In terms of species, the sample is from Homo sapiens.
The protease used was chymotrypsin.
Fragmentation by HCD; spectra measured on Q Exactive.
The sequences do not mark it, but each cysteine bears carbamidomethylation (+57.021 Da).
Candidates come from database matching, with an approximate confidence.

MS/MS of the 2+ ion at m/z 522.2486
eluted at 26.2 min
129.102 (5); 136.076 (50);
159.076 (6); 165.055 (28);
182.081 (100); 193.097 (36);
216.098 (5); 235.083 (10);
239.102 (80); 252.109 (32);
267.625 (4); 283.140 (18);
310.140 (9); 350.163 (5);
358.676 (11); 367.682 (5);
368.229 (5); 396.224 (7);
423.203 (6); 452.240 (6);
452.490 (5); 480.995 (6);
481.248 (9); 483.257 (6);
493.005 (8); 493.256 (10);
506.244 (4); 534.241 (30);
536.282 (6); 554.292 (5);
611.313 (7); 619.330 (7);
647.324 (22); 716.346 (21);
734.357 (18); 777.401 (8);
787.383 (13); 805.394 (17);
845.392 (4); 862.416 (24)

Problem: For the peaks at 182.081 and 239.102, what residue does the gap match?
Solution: Peak-to-peak difference 57.021; matches glycine (G), residue mass 57.021.

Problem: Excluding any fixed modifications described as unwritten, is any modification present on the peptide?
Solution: No.

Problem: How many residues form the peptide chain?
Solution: The peptide is 10 residues long.

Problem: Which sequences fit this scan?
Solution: NHPGQISAGY 99%

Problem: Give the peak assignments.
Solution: 136.076 is immonium Y, 159.076 is SA internal, 182.081 is y1+, 216.098 is SAG internal, 235.083 is b2-NH3+, 239.102 is y2+, 252.109 is b2+, 267.625 is b5++, 283.140 is PGQ internal, 310.140 is y3+, 358.676 is b7-H2O++, 367.682 is b7++, 396.224 is PGQI internal, 423.203 is b9-NH3++, 483.257 is PGQIS internal, 506.244 is a5+, 534.241 is b5+, 554.292 is PGQISA internal, 619.330 is a6+, 647.324 is b6+, 716.346 is b7-H2O+, 734.357 is b7+, 777.401 is a8+, 787.383 is b8-H2O+, 805.394 is b8+, 845.392 is b9-NH3+, 862.416 is b9+